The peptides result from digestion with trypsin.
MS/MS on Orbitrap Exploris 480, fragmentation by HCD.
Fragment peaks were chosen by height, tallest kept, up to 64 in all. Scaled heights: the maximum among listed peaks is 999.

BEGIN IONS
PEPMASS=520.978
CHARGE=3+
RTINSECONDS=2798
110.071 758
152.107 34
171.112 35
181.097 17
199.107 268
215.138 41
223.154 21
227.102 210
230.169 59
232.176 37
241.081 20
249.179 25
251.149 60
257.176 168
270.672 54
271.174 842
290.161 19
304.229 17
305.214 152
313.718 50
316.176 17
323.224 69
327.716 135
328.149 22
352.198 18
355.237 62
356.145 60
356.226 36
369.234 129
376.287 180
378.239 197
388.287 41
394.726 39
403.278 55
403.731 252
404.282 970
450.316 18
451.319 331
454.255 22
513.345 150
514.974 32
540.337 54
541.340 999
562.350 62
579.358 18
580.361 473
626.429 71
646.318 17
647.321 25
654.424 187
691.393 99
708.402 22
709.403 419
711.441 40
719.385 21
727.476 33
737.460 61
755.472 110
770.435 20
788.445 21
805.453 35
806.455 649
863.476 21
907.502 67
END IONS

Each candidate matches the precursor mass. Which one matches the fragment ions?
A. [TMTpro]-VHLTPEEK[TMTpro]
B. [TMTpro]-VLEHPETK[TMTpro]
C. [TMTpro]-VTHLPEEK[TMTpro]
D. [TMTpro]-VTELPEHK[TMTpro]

A, sequence [TMTpro]-VHLTPEEK[TMTpro]. Matched b and y ions per candidate: 14 for A, 2 for B, 8 for C and 2 for D.

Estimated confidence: near certain, 99%
Peak labels: 541.340 -> b2 | 404.282 -> b1 | 271.174 -> b2^2 | 110.071 -> immonium H | 806.455 -> y4 | 580.361 -> y2 | 709.403 -> y3 | 451.319 -> y1 | 199.107 -> int TP | 403.731 -> y4^2 | 227.102 -> int PE | 378.239 -> b4^2 | 654.424 -> b3 | 376.287 -> a1 | 305.214 -> cleaved tag | 513.345 -> a2 | 327.716 -> b3^2 | 369.234 -> b4-18^2 | 755.472 -> b4 | 691.393 -> y3-18 | 626.429 -> a3 | 907.502 -> y5 | 562.350 -> y2-18 | 737.460 -> b4-18 | 356.145 -> int PEE | 251.149 -> int HL | 215.138 -> int LT | 394.726 -> y4-18^2 | 171.112 -> int TP-28 | 727.476 -> a4 | 514.974 -> precursor-18^3 | 454.255 -> y5^2 | 328.149 -> int TPE | 223.154 -> int HL-28 | 788.445 -> y4-18 | 352.198 -> int HLT | 181.097 -> int TP-18